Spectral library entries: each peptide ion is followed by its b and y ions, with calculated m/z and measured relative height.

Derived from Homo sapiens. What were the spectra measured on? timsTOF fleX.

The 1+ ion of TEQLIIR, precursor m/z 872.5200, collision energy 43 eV
288.2030 = 410 (y(2)+)
359.1561 = 780 (b(3)+)
472.2402 = 850 (b(4)+)
585.3243 = 1000 (b(5)+)
642.4297 = 760 (y(5)+)
698.4083 = 610 (b(6)+)

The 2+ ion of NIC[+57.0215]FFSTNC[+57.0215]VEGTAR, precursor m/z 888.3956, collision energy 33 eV
388.1649 = 628 (b(3)+)
404.2252 = 496 (y(4)+)
533.2678 = 212 (y(5)+)
535.2333 = 354 (b(4)+)
632.3362 = 354 (y(6)+)
682.3018 = 876 (b(5)+)
769.3338 = 168 (b(6)+)
792.3669 = 1000 (y(7)+)
870.3815 = 89 (b(7)+)
906.4098 = 478 (y(8)+)
1007.4575 = 327 (y(9)+)
1094.4895 = 89 (y(10)+)
1144.4551 = 80 (b(9)+)
1241.5579 = 274 (y(11)+)
1243.5234 = 186 (b(10)+)
1388.6263 = 487 (y(12)+)

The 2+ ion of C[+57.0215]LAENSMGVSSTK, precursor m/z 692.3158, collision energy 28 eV
274.1220 = 287 (b(2)+)
335.1925 = 1000 (y(3)+)
345.1591 = 465 (b(3)+)
422.2245 = 564 (y(4)+)
474.2017 = 574 (b(4)+)
578.3144 = 446 (y(6)+)
588.2446 = 683 (b(5)+)
675.2767 = 752 (b(6)+)
709.3549 = 703 (y(7)+)
796.3869 = 257 (y(8)+)
910.4299 = 693 (y(9)+)
962.4070 = 119 (b(9)+)
1039.4724 = 396 (y(10)+)
1110.5095 = 604 (y(11)+)

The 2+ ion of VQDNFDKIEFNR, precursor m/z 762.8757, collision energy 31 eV
436.2303 = 431 (y(3)+)
604.2725 = 512 (b(5)+)
678.3569 = 415 (y(5)+)
719.2995 = 1000 (b(6)+)
921.4789 = 358 (y(7)+)
1297.6172 = 179 (y(10)+)
1350.6324 = 439 (b(11)+)

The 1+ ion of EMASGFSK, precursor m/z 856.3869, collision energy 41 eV
332.1275 = 643 (b(3)+)
381.2133 = 1000 (y(3)+)
438.2347 = 417 (y(4)+)
525.2667 = 893 (y(5)+)
596.3038 = 976 (y(6)+)
623.2494 = 428 (b(6)+)
710.2814 = 940 (b(7)+)

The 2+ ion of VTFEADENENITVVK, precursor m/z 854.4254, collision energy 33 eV
246.1812 = 560 (y(2)+)
345.2496 = 540 (y(3)+)
446.2973 = 573 (y(4)+)
477.2344 = 373 (b(4)+)
548.2715 = 420 (b(5)+)
559.3813 = 413 (y(5)+)
663.2985 = 880 (b(6)+)
673.4243 = 1000 (y(6)+)
792.3410 = 367 (b(7)+)
802.4669 = 153 (y(7)+)
906.3840 = 200 (b(8)+)
916.5098 = 133 (y(8)+)
1035.4265 = 340 (b(9)+)
1045.5524 = 313 (y(9)+)
1160.5793 = 367 (y(10)+)
1231.6165 = 433 (y(11)+)
1360.6591 = 380 (y(12)+)

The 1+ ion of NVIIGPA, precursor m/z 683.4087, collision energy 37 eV
214.1186 = 771 (b(2)+)
244.1292 = 280 (y(3)+)
327.2027 = 1000 (b(3)+)
357.2133 = 224 (y(4)+)
440.2867 = 514 (b(4)+)
470.2973 = 598 (y(5)+)
497.3082 = 472 (b(5)+)
569.3657 = 47 (y(6)+)

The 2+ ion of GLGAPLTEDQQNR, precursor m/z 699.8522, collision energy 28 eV
299.1714 = 631 (b(4)+)
417.2205 = 464 (y(3)+)
509.3082 = 607 (b(6)+)
545.2791 = 1000 (y(4)+)
660.3060 = 821 (y(5)+)
739.3985 = 536 (b(8)+)
789.3486 = 571 (y(6)+)
854.4254 = 821 (b(9)+)
890.3962 = 619 (y(7)+)
1003.4803 = 786 (y(8)+)
1100.5331 = 250 (y(9)+)
1228.5917 = 357 (y(11)+)

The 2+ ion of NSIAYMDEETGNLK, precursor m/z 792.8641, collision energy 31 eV
260.1969 = 798 (y(2)+)
315.1663 = 266 (b(3)+)
374.2398 = 605 (y(3)+)
386.2034 = 693 (b(4)+)
431.2613 = 524 (y(4)+)
532.3090 = 734 (y(5)+)
549.2667 = 613 (b(5)+)
661.3515 = 411 (y(6)+)
680.3073 = 444 (b(6)+)
790.3941 = 605 (y(7)+)
795.3342 = 161 (b(7)+)
905.4211 = 992 (y(8)+)
1036.4615 = 1000 (y(9)+)
1053.4193 = 492 (b(9)+)
1154.4670 = 621 (b(10)+)
1199.5249 = 395 (y(10)+)
1270.5620 = 798 (y(11)+)
1383.6461 = 379 (y(12)+)
1438.6155 = 250 (b(13)+)

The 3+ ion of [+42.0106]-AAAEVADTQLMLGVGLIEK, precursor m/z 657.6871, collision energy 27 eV
385.1718 = 1000 (b(4)+)
484.2402 = 570 (b(5)+)
555.2773 = 430 (b(6)+)
559.3450 = 535 (y(5)+)
670.3043 = 791 (b(7)+)
715.4349 = 256 (y(7)+)
959.5594 = 372 (y(9)+)
1072.6434 = 616 (y(10)+)